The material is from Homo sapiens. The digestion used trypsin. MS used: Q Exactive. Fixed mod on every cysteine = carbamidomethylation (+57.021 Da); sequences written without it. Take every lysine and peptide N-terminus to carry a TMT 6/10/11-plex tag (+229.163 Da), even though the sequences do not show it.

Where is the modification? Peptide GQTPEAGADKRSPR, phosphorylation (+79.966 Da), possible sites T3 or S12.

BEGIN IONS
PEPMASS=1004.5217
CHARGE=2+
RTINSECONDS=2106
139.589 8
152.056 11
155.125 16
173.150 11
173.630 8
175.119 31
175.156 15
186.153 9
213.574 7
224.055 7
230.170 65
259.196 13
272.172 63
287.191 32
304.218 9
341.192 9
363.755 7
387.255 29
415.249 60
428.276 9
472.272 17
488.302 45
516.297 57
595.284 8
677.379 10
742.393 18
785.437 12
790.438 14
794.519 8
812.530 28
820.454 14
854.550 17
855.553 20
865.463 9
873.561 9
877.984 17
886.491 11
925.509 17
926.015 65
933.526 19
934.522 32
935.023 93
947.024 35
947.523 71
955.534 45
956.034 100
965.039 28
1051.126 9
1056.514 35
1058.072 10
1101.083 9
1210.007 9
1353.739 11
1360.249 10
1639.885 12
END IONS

S12 bears the modification, and the peptide is GQTPEAGADKRS[Phospho]PR. The observation of b3 at 516.297, b5 at 742.393 and b9 at 1056.514 is consistent with S12 and inconsistent with T3.

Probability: 99%
Interpreted peaks: 956.034 (precursor-H3PO4++ isotope), 230.170 (cleaved tag), 272.172 (y2), 415.249 (b2), 516.297 (b3), 955.534 (precursor-H3PO4++), 488.302 (a3), 1056.514 (b9), 934.522 (y5-H2O), 287.191 (b1), 175.119 (y1), 387.255 (a2), 742.393 (b5), 854.550 (y5-H3PO4), 259.196 (a1), 785.437 (b11++), 341.192 (y3-H3PO4)